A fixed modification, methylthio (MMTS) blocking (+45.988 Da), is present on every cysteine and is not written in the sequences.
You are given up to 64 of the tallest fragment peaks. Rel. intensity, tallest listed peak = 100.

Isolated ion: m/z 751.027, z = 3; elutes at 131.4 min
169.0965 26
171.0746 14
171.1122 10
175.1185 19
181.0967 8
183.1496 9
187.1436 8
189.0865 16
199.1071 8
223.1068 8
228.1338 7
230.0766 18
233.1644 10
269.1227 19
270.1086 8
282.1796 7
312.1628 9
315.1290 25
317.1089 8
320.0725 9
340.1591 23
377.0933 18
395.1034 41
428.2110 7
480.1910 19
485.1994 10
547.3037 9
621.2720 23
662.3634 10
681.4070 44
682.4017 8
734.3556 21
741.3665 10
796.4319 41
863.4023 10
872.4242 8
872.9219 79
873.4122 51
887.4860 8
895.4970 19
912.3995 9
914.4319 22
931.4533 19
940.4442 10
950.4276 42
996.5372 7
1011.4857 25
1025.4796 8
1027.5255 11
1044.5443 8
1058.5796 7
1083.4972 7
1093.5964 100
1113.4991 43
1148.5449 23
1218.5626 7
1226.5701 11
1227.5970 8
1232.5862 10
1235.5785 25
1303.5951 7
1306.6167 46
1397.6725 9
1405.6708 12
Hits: {"NDSPAIQEGLLYSELSEEEK": "very strong"}
Molecular formula: C96H151N23O39; Calculated monoisotopic mass: 2250.0540 Da; Cleavages seen: 10 of 19; Protein match: S-methylmethionine permease 1 (MMP1, Q12372); Neutral mass: 2250.059 Da; Order not fixed by the main ion series: N1-D2, P4-A5, I6-G9, S16-K20
Assignments: 1113.4991 is y9, 950.4276 is y8, 1011.4857 is y18++, 621.2720 is y5, 734.3556 is y6, 230.0766 is b2, 1226.5701 is y10, 863.4023 is y7, 485.1994 is b5, 912.3995 is b9, 1025.4796 is b10, 317.1089 is b3

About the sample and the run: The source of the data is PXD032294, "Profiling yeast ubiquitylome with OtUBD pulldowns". The analysed material came from Saccharomyces cerevisiae. Sample conditions: material: whole cell lysate, affinity pulldown eluate; medium: YPD; time: mid-exponential phase. The sample was digested using trypsin. Instrument | Q Exactive.